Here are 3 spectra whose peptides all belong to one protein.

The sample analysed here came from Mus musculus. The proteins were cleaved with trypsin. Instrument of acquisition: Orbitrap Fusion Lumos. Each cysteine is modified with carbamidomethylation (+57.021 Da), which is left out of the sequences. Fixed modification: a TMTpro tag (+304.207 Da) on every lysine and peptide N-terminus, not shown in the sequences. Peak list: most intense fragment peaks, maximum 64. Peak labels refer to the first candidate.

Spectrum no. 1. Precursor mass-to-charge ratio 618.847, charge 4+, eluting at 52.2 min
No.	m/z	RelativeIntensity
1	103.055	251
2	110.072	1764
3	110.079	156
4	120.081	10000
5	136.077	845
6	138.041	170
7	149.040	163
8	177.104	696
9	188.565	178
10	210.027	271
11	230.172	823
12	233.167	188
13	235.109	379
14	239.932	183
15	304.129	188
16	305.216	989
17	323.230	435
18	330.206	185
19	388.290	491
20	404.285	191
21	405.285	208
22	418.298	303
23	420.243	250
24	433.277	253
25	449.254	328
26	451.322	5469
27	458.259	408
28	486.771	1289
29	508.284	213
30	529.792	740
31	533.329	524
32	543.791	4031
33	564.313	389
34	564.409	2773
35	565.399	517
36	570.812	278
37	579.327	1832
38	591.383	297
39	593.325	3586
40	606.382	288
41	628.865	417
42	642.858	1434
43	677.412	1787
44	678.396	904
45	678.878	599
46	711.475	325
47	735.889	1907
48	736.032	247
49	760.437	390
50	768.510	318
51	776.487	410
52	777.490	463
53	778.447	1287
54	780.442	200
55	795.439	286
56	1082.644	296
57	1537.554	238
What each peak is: 451.322 is y1, 564.409 is y2, 711.475 is y3, 433.277 is b2, 564.313 is b3, 778.447 is b5, 458.259 is b6 2+, 486.771 is b7 2+, 543.791 is b8 2+, 593.325 is b9 2+, 642.858 is b10 2+, 735.889 is b12 2+, 760.437 is b5-H2O, 449.254 is b6-H2O 2+, 405.285 is a2, 235.109 is internal-FS, 110.072 is immonium H, 120.081 is immonium F, 305.216 is tag ion
Candidate sequences: {"GAMLTHGNVVADFSGFLK": 0.99}

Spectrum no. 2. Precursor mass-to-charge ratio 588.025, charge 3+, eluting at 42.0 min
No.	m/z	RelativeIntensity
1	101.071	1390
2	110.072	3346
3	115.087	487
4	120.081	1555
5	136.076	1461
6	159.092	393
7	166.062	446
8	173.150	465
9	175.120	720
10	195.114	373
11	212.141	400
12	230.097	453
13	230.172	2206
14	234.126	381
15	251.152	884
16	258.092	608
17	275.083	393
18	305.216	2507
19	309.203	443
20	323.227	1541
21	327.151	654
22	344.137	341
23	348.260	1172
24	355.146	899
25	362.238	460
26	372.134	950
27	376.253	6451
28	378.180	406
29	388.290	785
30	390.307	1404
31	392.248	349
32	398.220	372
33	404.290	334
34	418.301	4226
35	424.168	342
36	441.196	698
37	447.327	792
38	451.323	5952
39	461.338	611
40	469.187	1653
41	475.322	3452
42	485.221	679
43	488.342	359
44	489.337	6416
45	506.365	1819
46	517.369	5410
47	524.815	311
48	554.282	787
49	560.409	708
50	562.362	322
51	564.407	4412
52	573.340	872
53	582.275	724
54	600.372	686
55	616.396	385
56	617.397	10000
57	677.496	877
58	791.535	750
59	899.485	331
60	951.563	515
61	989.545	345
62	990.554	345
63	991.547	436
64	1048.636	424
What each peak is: 451.323 is y1, 564.407 is y2, 677.496 is y3, 791.535 is y4, 951.563 is y5, 524.815 is y6 2+, 573.340 is y7 2+, 376.253 is b1, 489.337 is b2, 617.397 is b3, 600.372 is b3-NH3, 348.260 is a1, 461.338 is a2, 195.114 is internal-PP, 230.097 is internal-PC-CO, 258.092 is internal-PC, 275.083 is internal-CN, 355.146 is internal-PPC, 372.134 is internal-PCN, 469.187 is internal-PPCN, 485.221 is internal-PCNL, 582.275 is internal-PPCNL, 101.071 is immonium Q, 305.216 is tag ion
Candidate sequences: {"ALQPPCNLLK": 0.99}

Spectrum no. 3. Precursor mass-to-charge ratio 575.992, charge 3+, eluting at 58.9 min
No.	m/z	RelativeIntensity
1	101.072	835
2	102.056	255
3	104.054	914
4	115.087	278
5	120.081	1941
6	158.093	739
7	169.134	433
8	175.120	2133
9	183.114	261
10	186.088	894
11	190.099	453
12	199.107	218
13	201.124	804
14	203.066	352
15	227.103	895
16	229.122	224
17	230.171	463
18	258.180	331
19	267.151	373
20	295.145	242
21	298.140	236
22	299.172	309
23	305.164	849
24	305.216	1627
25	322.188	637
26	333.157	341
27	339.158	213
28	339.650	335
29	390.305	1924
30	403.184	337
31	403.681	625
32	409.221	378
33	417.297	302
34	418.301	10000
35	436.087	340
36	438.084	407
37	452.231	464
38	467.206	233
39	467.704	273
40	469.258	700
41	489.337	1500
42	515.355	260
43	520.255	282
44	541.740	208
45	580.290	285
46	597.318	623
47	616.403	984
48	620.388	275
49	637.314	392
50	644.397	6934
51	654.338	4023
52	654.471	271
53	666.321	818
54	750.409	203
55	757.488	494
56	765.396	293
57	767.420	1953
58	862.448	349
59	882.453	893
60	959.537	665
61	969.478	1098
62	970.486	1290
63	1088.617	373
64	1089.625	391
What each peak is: 175.120 is y1, 322.188 is y2, 469.258 is y3, 597.318 is y4, 654.338 is y5, 767.420 is y6, 882.453 is y7, 969.478 is y8, 418.301 is b1, 515.355 is b2, 644.397 is b3, 757.488 is b4, 959.537 is b6, 158.093 is y1-NH3, 305.164 is y2-NH3, 452.231 is y3-NH3, 580.290 is y4-NH3, 637.314 is y5-NH3, 390.305 is a1, 616.403 is a3, 183.114 is internal-LS-H2O, 186.088 is internal-GQ, 199.107 is internal-PE-CO, 201.124 is internal-LS, 203.066 is internal-SD, 227.103 is internal-PE, 229.122 is internal-DL, 267.151 is internal-FF-CO, 295.145 is internal-FF, 299.172 is internal-LGQ, 333.157 is internal-GQF, 101.072 is immonium Q, 102.056 is immonium E, 120.081 is immonium F, 305.216 is tag ion, 970.486 is y8 iso1
Candidate sequences: {"LPELSDLGQFFR": 0.99}

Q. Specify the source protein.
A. Long-chain-fatty-acid--CoA ligase 6 (Acsl6, Q91WC3).

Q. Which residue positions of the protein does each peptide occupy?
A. LPELSDLGQFFR (12-23), ALQPPCNLLK (50-59), GAMLTHGNVVADFSGFLK (285-302).

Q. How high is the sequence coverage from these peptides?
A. Of the 697 residues in the protein, the peptides cover 40, or 6%.